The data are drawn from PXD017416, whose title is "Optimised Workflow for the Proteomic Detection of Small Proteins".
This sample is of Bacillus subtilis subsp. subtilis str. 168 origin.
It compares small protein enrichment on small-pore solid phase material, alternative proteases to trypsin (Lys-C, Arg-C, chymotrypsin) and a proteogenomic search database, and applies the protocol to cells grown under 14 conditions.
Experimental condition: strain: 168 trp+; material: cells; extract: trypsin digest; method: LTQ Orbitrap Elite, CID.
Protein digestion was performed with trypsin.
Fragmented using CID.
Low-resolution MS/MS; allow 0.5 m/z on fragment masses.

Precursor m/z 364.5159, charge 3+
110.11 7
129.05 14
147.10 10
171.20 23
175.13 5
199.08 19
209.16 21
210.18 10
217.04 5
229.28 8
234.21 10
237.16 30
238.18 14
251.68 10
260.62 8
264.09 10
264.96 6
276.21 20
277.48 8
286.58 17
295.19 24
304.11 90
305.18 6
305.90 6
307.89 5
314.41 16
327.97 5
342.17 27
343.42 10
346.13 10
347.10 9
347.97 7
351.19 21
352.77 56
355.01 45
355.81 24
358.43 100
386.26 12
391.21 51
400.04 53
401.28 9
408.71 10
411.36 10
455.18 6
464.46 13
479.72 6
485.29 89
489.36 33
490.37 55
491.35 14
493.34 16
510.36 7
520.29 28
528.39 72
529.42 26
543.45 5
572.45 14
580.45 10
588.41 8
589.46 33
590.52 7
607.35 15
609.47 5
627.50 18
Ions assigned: y1 (175.13), y2 (276.21), y3 (391.21), y4 (520.29), y5 (607.35), y5++ (304.11), b4 (386.26), b5 (485.29), b6 (572.45), b7++ (351.19), b8++ or y8-H2O++ (408.71)
Assignment: KEAGVSEDTR (confident)
Modifications: none
Formula: C43H74N14O19
Calculated monoisotopic mass: 1090.5255 Da
Mass error: +0.4 ppm
Bond coverage: 6 of 9
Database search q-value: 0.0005
From protein: Small ribosomal subunit protein uS13 (rpsM, P20282)
Location: 35-44
Taxon: Bacillus subtilis
Measured neutral mass: 1090.526 Da
Peptide ends: one end was not made by the enzyme